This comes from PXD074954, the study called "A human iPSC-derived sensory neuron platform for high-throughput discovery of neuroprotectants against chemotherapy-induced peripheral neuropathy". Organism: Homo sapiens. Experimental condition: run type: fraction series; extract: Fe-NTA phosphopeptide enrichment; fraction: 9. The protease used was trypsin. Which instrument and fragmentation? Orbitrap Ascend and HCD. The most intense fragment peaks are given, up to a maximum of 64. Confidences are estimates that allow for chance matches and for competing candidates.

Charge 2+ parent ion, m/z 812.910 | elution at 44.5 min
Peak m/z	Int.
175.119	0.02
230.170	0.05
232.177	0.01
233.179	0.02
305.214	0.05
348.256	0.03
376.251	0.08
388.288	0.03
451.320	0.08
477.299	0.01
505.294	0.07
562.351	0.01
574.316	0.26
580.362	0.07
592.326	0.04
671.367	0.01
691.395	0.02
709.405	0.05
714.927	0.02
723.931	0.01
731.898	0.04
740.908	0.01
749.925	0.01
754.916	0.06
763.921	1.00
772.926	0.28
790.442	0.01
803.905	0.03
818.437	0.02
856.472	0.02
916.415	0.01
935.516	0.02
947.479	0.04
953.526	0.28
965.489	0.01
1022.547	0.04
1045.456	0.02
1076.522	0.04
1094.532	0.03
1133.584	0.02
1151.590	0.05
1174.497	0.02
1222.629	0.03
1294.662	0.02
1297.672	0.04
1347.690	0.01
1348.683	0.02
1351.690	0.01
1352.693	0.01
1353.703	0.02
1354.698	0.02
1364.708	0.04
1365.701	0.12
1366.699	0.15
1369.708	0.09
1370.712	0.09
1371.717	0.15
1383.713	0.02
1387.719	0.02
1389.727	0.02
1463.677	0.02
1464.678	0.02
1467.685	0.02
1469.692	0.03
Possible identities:
- [+304.2071]-AES[+79.9663]PFEEK[+304.2071] | 99%
Modifications: a TMTpro tag on the N-terminus, phosphorylation on S3 and a TMTpro tag on K8 | Molecular formula: C57[13C]14H112N11[15N]4O25P | Calculated mass: 1623.8042 Da | Explained intensity: 59% | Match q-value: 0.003 | Organism: Homo sapiens | Measured neutral mass: 1623.805 Da | Cleavage: one end was not made by the enzyme | Residues the ladder does not order: none
What each peak is: intact tag at 305.214, a1 at 348.256, b1 at 376.251, y1 at 451.320, a2 at 477.299, b2 at 505.294, y2-H2O at 562.351, b3-H3PO4 at 574.316, y2 at 580.362, b4-H3PO4 at 671.367, y3-H2O at 691.395, y3 at 709.405, precursor-H3PO4++ at 763.921, precursor-H2O++ at 803.905, b5-H3PO4 at 818.437, y4 at 856.472, b5 at 916.415, y5-H2O at 935.516, b6-H3PO4 at 947.479, y5 at 953.526, y6-H3PO4 at 1022.547, b6 at 1045.456, b7-H3PO4 at 1076.522, y7-H3PO4 at 1151.590, b7 at 1174.497